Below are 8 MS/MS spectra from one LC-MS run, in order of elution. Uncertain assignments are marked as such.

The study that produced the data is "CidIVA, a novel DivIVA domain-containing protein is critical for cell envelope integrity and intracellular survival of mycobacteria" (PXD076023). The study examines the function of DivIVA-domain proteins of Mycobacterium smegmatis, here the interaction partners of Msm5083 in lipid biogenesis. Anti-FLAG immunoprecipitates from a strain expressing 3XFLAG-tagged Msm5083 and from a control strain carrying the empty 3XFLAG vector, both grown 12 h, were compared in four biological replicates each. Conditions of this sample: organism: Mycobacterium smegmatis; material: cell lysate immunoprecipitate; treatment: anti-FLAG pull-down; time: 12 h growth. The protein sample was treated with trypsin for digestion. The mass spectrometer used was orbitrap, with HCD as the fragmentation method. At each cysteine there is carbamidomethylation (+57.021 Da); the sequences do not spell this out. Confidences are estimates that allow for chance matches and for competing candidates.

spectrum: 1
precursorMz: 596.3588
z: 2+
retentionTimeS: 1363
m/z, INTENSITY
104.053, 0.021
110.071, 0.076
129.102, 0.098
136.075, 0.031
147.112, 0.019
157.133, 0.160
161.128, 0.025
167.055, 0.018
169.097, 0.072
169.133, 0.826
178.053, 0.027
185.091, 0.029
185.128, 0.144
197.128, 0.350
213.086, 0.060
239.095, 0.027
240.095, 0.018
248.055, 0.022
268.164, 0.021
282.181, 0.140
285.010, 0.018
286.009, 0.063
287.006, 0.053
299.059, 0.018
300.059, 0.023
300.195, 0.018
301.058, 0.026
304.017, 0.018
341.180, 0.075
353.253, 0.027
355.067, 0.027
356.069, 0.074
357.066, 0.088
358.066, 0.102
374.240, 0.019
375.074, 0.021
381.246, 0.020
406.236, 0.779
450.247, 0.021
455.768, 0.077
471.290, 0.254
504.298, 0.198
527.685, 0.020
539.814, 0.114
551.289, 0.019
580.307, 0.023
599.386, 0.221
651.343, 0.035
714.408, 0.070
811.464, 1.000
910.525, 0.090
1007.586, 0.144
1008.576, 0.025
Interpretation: none found

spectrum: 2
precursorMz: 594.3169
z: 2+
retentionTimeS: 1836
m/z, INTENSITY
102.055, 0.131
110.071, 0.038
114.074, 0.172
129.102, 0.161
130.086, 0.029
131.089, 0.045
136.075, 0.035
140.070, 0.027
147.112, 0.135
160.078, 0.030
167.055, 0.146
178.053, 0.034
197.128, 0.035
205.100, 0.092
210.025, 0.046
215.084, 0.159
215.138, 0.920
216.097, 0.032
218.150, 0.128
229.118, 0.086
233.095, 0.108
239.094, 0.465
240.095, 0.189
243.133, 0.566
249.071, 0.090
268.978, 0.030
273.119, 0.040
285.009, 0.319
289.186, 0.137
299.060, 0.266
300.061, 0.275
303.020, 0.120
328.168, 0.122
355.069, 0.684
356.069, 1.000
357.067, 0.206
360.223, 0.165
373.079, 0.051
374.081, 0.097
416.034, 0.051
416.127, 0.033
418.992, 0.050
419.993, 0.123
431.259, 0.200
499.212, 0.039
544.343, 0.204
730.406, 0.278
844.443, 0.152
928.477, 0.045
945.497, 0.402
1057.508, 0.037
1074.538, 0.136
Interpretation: IETNGQ[Deamidated]LAAAAK 0.95
Modifications: deamidation on Q6 | Precursor error: -0.1 ppm | Bond coverage: 10 of 11
Peaks accounted for:
  215.14 a2
  243.13 b2
  945.50 y10
  730.41 y8
  544.34 y6
  431.26 y5
  360.22 y4
  129.10 y1-18
  844.44 y9
  289.19 y3
  1074.54 y11
  147.11 y1
  102.06 E immonium
  218.15 y2
  928.48 y10-17
  273.12 internal TNG
  1057.51 y11-17
  130.09 y1-17

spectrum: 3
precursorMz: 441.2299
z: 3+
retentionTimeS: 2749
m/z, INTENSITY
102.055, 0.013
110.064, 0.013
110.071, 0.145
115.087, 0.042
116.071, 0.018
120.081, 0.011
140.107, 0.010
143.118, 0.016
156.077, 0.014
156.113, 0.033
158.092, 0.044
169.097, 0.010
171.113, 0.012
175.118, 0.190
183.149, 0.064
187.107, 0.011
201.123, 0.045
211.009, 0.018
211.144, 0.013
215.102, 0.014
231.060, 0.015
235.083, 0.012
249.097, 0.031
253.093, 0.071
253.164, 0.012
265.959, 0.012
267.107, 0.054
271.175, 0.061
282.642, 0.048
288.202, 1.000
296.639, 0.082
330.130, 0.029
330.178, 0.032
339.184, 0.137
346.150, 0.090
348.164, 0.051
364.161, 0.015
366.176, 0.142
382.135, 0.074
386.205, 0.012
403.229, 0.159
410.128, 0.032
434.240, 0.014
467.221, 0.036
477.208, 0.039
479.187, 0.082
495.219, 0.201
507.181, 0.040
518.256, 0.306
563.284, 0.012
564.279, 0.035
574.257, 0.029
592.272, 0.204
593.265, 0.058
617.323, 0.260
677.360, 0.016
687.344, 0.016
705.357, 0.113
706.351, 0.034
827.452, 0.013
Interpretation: LDHQ[Deamidated]PIVDDIR 0.99
Modifications: deamidation on Q4 | Precursor error: +0.4 ppm | Bond coverage: 8 of 10
Peaks accounted for:
  288.20 y2
  518.26 y4
  617.32 y5
  592.27 b5
  495.22 b4
  175.12 y1
  403.23 y3
  110.07 H immonium
  366.18 b3
  705.36 b6
  479.19 internal DHQ[Deamidated]P
  296.64 b5^2
  382.14 internal DHQ[Deamidated]
  253.09 internal DH
  183.15 internal PI-28
  271.18 y2-17
  267.11 internal HQ[Deamidated]
  348.16 b3-18
  201.12 a2
  158.09 y1-17
  477.21 b4-18
  467.22 a4
  564.28 a5
  330.13 internal VDD
  574.26 b5-18
  687.34 b6-18
  677.36 a6
  364.16 internal HQ[Deamidated]P
  231.06 internal DD
  215.10 internal VD
  827.45 y7
  211.14 internal PI
  386.21 y3-17
  187.11 internal VD-28

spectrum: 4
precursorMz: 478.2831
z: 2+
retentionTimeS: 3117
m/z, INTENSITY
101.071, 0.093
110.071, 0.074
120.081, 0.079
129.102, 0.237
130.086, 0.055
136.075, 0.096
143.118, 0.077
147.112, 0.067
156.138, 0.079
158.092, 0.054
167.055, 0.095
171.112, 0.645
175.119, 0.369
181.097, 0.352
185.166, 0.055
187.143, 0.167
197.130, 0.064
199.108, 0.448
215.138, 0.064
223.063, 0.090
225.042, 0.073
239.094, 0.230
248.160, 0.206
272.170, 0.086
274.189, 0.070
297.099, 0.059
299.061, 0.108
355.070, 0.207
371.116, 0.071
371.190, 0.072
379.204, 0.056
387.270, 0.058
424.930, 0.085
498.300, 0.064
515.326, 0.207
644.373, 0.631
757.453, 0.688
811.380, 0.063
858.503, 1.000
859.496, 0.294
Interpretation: PTIQ[Deamidated]QLVR 0.98
Modifications: deamidation on Q4 | Precursor error: +1.9 ppm | Bond coverage: 7 of 7
Peaks accounted for:
  858.50 y7
  757.45 y6
  171.11 a2
  644.37 y5
  199.11 b2
  175.12 y1
  181.10 b2-18
  515.33 y4
  187.14 internal TI-28
  101.07 Q immonium
  371.19 internal IQ[Deamidated]Q
  274.19 y2
  498.30 y4-17
  215.14 internal TI
  197.13 internal TI-18
  387.27 y3
  158.09 y1-17

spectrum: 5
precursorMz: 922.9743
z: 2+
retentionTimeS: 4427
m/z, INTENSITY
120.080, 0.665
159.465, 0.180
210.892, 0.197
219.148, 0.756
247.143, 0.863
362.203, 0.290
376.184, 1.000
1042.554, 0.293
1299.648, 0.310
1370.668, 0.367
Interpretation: FVEVAADAPN[Deamidated]AVAQVSAGK 0.45; else FVEVAADAPNAVAQ[Deamidated]VSAGK 0.40
The site of the modification is ambiguous.
Peaks accounted for, taking the likeliest candidate:
  376.18 b3
  247.14 b2
  219.15 a2
  120.08 F immonium
  1370.67 y15
  1299.65 y14
  1042.55 y11
  362.20 y4

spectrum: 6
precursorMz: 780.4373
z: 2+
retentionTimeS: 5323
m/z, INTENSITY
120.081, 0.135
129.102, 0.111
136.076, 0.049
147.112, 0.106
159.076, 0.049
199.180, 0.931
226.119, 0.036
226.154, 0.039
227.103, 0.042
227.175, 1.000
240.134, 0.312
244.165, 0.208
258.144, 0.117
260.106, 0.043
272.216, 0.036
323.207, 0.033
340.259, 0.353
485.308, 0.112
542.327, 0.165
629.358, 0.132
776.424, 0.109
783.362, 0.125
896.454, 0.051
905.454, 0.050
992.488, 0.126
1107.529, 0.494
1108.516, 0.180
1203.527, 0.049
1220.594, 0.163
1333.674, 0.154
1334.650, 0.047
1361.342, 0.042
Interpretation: IILLN[Deamidated]SEFSGPQIK 0.99
Modifications: deamidation on N5 | Precursor error: -0.4 ppm | Bond coverage: 10 of 13
Peaks accounted for:
  227.18 b2
  199.18 a2
  1107.53 y10
  340.26 b3
  542.33 y5
  1220.59 y11
  1333.67 y12
  120.08 F immonium
  629.36 y6
  992.49 y9
  485.31 y4
  129.10 y1-18
  776.42 y7
  147.11 y1
  905.45 y8
  226.12 internal PQ

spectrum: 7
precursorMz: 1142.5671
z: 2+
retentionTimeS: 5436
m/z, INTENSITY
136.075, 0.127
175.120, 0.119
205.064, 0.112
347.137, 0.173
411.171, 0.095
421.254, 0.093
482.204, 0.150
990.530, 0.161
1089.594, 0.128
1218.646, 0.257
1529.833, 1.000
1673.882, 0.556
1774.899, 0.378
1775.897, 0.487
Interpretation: AAM[Oxidation]GYTGSPTIEVLQQAQ[Deamidated]FVR 0.35; else AAM[Oxidation]GYTGSPTIEVLQQ[Deamidated]AQFVR 0.25; else AAM[Oxidation]GYTGSPTIEVLQ[Deamidated]QAQFVR 0.25
The site of the modification is ambiguous.
Peaks accounted for, taking the likeliest candidate:
  1529.83 y13
  1673.88 y15
  1775.90 y16+i
  1774.90 y16
  1218.65 y10
  347.14 b4
  990.53 y8
  1089.59 y9
  136.08 Y immonium
  175.12 y1
  205.06 internal M[Oxidation]G
  421.25 y3

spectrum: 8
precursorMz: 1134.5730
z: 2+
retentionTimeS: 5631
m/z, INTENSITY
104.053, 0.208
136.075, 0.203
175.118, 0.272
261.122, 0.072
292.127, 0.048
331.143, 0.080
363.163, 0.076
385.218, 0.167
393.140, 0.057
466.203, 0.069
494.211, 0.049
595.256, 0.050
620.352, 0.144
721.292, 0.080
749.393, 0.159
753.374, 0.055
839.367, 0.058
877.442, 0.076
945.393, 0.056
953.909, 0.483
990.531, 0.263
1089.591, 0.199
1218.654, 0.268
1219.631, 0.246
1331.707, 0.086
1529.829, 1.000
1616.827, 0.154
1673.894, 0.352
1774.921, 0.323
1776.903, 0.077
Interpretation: AAMGYTGSPTIEVLQQ[Deamidated]AQFVR 0.95
Modifications: deamidation on Q16 | Precursor error: +2.6 ppm | Bond coverage: 12 of 20
Peaks accounted for:
  1529.83 y13
  1673.89 y15
  1774.92 y16
  175.12 y1
  1218.65 y10
  990.53 y8
  104.05 M immonium
  136.08 Y immonium
  1089.59 y9
  749.39 y6
  620.35 y5
  1331.71 y11
  331.14 b4
  721.29 b8-18
  877.44 y7
  595.26 b6
  494.21 b5